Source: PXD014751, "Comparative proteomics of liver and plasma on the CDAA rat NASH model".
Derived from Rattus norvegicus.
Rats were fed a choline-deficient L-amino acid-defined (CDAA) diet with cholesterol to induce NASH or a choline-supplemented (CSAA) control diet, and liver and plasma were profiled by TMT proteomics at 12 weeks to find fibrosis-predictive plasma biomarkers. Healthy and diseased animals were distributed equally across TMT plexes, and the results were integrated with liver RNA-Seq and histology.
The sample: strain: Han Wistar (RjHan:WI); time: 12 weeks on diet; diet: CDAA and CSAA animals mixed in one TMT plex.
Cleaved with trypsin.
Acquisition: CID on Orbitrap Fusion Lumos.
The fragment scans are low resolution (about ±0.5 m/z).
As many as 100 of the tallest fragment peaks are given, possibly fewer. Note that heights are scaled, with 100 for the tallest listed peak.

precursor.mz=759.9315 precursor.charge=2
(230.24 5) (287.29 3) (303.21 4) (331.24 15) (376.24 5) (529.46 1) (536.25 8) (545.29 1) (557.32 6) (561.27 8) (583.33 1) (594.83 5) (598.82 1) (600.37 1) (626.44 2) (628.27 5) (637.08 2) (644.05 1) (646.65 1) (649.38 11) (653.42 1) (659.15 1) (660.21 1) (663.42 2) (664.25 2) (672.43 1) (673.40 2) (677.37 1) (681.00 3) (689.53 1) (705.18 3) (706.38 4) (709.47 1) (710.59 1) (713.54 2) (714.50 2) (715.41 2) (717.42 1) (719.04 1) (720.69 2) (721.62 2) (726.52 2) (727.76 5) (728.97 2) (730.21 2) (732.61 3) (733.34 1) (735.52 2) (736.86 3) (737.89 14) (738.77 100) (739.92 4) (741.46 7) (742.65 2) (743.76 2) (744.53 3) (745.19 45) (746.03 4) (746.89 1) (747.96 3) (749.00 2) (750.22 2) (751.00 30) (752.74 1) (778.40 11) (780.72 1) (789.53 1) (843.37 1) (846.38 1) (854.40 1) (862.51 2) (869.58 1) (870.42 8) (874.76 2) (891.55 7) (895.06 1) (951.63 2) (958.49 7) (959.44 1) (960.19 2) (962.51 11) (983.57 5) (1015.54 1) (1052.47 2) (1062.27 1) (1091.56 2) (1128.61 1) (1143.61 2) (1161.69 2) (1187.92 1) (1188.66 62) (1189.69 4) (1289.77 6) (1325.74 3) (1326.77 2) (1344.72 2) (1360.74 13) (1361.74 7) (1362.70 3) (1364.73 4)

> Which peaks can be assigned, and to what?
1188.66	y8
751.00	prec-H2O++
331.24	b1
778.40	y4
649.38	y3
962.51	y6
536.25	y2
870.42	b6
891.55	y5
741.46	b5
557.32	b3
628.27	b4
376.24	y1
594.83	y8++
983.57	b7
303.21	a1
1189.69	y8 M+1
742.65	b5 M+1
1143.61	b8

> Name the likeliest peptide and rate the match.
[TMT6plex]-TPEAIELC[Carbamidomethyl]K[TMT6plex]
Probability correct: 99%
Competing matches: none

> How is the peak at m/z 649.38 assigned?
The ion at m/z 649.38 is y3, corresponding to the last 3 residues (LCK), charge 1+.

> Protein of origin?
Acetyl-coenzyme A transporter 1 (Slc33a1, Q6AYY8), residues 490 to 498.

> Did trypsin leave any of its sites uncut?
No.

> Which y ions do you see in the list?
y1, y2, y3, y4, y5, y6 and y8.